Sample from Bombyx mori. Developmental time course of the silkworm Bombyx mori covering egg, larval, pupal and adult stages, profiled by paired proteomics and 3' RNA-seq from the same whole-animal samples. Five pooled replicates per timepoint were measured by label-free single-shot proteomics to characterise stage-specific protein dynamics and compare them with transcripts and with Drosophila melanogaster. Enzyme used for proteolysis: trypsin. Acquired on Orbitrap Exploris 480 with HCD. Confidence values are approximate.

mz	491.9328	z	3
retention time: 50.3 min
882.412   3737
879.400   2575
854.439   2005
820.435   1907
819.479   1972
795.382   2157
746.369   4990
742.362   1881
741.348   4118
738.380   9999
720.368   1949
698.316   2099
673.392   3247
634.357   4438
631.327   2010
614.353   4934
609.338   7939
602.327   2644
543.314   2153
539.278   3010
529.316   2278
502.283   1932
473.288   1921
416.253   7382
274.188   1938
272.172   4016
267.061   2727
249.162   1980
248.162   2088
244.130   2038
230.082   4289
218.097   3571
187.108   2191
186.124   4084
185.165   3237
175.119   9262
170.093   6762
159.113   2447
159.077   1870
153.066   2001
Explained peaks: no ion series assigned
Top hit: no confident match
Measured neutral mass: 1472.777 Da